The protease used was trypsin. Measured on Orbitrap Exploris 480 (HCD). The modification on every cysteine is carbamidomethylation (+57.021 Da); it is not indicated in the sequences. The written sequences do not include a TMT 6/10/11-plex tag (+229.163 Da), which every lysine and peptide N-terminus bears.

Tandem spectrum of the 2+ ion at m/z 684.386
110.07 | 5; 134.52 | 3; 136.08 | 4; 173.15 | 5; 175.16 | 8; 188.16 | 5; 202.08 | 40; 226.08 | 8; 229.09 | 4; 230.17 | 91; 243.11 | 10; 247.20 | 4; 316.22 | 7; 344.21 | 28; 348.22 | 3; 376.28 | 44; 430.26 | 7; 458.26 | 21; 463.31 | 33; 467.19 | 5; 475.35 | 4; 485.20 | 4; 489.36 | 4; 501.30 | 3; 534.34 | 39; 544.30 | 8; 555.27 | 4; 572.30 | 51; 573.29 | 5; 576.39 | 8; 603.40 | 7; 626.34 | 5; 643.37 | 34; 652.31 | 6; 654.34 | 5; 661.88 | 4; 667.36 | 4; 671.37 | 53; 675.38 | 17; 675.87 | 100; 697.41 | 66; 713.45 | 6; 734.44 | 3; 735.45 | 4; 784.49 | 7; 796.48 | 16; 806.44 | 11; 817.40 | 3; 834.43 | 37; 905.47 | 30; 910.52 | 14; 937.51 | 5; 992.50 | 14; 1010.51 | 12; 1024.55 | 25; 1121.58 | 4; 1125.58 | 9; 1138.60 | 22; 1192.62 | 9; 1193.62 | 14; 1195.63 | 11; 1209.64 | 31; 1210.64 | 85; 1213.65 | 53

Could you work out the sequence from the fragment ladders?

At charge 2+, a precursor m/z of 684.386 gives a neutral mass of 1366.757 Da.

y ions read from the C-terminal end; the starting point is water plus a proton (19.018):
y1 376.28: +357.26 = K(+229.16)
y2 463.31: +87.03 = S
y3 534.34: +71.03 = A
y4 697.41: +163.07 = Y
y5 796.48: +99.07 = V
y6 910.52: +114.04 = N
y7 1024.55: +114.03 = N
Last y ion to whole peptide (MH+): 343.21 = N with the terminal +229.16

Stepping through the b ions from the N-terminus, beginning from a proton (1.007):
b1 344.21: +343.20 = N with the terminal +229.16
b2 458.26: +114.05 = N
b3 572.30: +114.04 = N
b4 671.37: +99.07 = V
b5 834.43: +163.06 = Y
b6 905.47: +71.04 = A
b7 992.50: +87.03 = S
From the last b ion up to MH+ less water: 357.25 = K(+229.16)

NNNVYASK, calculated mass 1366.761 Da, is the peptide that was matched.

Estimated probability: 0.99
Identified fragments: 376.28 -> y1 | 463.31 -> y2 | 534.34 -> y3 | 697.41 -> y4 | 796.48 -> y5 | 910.52 -> y6 | 1024.55 -> y7 | 344.21 -> b1 | 458.26 -> b2 | 572.30 -> b3 | 671.37 -> b4 | 834.43 -> b5 | 905.47 -> b6 | 992.50 -> b7 | 555.27 -> b3-NH3 | 654.34 -> b4-NH3 | 817.40 -> b5-NH3 | 316.22 -> a1 | 430.26 -> a2 | 544.30 -> a3 | 643.37 -> a4 | 675.38 -> prec-H2O++ | 675.87 -> prec-NH3++ | 229.09 -> int(NN) | 136.08 -> Imm-Y | 230.17 -> whole tag